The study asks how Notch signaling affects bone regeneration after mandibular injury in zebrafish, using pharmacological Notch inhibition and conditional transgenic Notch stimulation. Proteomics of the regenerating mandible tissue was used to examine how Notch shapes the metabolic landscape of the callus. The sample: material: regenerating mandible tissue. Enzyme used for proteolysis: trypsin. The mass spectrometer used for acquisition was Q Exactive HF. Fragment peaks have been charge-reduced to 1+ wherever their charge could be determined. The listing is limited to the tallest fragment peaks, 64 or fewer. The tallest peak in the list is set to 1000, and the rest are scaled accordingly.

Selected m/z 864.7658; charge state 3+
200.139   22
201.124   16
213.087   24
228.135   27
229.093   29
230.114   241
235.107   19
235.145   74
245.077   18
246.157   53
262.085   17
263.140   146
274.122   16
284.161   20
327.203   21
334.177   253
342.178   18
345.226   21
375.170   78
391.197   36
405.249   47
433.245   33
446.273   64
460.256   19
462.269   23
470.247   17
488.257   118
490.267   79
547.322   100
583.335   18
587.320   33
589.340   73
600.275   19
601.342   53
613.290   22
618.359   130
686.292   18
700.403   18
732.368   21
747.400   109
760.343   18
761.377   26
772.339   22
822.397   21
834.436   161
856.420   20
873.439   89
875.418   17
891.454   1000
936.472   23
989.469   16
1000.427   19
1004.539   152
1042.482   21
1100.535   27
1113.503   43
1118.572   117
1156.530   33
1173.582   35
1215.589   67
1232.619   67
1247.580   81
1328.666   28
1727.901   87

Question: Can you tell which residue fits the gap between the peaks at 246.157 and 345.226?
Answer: Measured gap 99.069 versus residue mass 99.068: a match to valine (V).

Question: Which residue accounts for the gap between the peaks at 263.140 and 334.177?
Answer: The match is alanine (A): gap 71.037, residue mass 71.037.

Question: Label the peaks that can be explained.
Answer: 246.157: y2; 345.226: y3; 446.273: y4; 547.322: y5; 618.359: y6; 747.400: y7; 834.436: y8; 891.454: y9; 1004.539: y10; 1118.572: y11; 1232.619: y12; 263.140: b2; 334.177: b3; 433.245: b4; 490.267: b5; 589.340: b6; 1247.580: b12; 873.439: y9-H2O; 1215.589: y12-NH3; 1100.535: b11-H2O; 235.145: a2; 405.249: a4; 462.269: a5; 200.139: LN-CO internal; 201.124: TV internal; 228.135: LN internal; 229.093: NN internal; 235.107: YA internal; 245.077: ED internal; 327.203: AVGV internal; 342.178: LNN internal; 391.197: YAVG internal

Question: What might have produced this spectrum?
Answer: VYAVGVGDIEDELNNLGSEATTVAR
Assignment confidence: 99%
Next best: none in contention

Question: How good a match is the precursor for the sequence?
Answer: Calculation gives m/z 864.7644, hence an error of +1.6 ppm.